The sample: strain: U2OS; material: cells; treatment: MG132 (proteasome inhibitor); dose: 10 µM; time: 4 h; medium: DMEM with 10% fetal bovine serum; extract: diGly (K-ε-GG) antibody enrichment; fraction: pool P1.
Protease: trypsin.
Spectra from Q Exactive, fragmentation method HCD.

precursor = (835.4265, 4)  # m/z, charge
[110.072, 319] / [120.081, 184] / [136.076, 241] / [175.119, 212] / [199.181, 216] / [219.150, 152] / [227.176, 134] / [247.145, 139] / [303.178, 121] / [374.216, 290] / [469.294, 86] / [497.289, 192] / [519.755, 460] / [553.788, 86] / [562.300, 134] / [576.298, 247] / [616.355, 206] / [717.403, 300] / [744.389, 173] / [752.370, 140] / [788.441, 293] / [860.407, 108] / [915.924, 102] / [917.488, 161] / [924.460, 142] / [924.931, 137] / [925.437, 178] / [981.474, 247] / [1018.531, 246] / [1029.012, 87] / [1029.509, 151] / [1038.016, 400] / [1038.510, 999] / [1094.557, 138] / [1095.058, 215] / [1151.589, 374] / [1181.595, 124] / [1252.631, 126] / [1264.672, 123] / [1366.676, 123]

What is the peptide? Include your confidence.
FVIHPESNNLIIIETDHNAYTEATK[GG]AQR, confident

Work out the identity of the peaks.
110.07	H immonium
120.08	F immonium
136.08	Y immonium
175.12	y1
199.18	internal-LI-CO
219.15	a2
227.18	internal-LI
247.15	b2
303.18	y2
374.22	y3
469.29	a4
497.29	b4
519.76	b9 2+
576.30	b10 2+
616.36	y4
717.40	y5
752.37	y12 2+
788.44	y6
860.41	y14 2+
915.92	y15-H2O 2+
917.49	y7
924.46	b8
924.93	y15 2+
925.44	y15 2+ M+1
981.47	y16 2+
1018.53	y8
1029.01	y17-H2O 2+
1029.51	y17-NH3 2+
1038.02	y17 2+
1038.51	b9
1094.56	y18 2+
1095.06	y18 2+ M+1
1151.59	b10
1181.60	y9
1252.63	y10
1264.67	b11
1366.68	y11

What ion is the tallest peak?
m/z 1038.510 is labelled b9, which refers to the first 9 residues (FVIHPESNN), charge 1+.